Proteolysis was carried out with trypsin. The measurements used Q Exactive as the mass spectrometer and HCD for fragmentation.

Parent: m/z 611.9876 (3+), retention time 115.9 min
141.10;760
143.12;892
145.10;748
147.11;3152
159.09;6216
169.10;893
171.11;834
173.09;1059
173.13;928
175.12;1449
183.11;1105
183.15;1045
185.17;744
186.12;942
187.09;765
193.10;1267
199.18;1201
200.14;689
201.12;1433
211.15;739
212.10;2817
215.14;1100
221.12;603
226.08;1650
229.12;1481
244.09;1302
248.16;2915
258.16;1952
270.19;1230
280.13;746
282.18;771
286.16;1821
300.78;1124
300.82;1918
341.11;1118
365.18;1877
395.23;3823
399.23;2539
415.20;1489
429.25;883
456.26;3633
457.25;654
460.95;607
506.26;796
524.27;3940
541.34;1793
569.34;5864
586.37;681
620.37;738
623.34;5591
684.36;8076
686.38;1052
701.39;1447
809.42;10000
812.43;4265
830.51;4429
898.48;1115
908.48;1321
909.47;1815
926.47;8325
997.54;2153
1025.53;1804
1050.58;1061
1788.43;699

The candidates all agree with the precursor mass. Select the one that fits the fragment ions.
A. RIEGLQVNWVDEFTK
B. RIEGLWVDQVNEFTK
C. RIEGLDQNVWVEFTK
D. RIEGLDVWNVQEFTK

Final answer: C, RIEGLDQNVWVEFTK. Matching the b and y ions to the spectrum gives 8 for A, 8 for B, 15 for C and 9 for D.

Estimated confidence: near certain
Labelled peaks: {"147.11": "y1 +K", "248.16": "y2 +T", "395.23": "y3 +F", "524.27": "y4 +E", "623.34": "y5 +V", "809.42": "y6 +W", "908.48": "y7 +V", "270.19": "b2 +RI", "399.23": "b3 +E", "456.26": "b4 +G", "569.34": "b5 +L", "684.36": "b6 +D", "812.43": "b7 +Q", "926.47": "b8 +N", "1025.53": "b9 +V", "506.26": "y4-H2O", "541.34": "a5", "997.54": "a9", "143.12": "internal-GL-CO", "171.11": "internal-GL", "201.12": "internal-LD-CO", "229.12": "internal-LD", "244.09": "internal-DQ", "258.16": "internal-VW-CO", "286.16": "internal-VW", "415.20": "internal-WVE", "159.09": "imm W"}